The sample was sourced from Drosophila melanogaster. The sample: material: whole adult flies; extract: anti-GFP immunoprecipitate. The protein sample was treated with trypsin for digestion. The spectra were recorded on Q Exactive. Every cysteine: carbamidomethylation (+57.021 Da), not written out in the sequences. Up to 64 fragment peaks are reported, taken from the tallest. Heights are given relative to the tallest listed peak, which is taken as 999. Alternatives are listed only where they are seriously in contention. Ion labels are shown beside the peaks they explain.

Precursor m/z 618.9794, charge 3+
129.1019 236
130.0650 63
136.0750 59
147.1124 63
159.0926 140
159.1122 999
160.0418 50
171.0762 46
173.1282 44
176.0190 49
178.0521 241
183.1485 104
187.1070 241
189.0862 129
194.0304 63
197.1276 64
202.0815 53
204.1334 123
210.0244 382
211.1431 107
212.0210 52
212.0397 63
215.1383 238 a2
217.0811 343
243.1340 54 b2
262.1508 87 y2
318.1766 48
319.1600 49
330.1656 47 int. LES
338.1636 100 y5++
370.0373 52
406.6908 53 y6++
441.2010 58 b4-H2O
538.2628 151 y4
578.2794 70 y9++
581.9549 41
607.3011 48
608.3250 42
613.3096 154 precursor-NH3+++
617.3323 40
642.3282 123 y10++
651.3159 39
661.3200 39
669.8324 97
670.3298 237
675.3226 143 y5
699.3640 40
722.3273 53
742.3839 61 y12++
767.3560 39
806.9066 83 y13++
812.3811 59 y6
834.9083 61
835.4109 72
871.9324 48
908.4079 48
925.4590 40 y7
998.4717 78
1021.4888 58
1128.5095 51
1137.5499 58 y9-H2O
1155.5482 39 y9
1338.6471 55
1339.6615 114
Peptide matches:
1) ELESIKTELHHFESR, good, 90%
Modifications: none
Elemental formula: C81H127N23O27
Theoretical neutral mass: 1853.9272 Da
Mass error: -5.8 ppm
Cleavages seen: 9 of 14
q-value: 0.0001
From protein: LD29322p (Dmel\CG8507, Q9VH64)
Taxon: Drosophila melanogaster
Measured neutral mass: 1853.916 Da
Order not shown by the fragments: E1-L2, S4-I5, T7-E8, F12-E13, S14-R15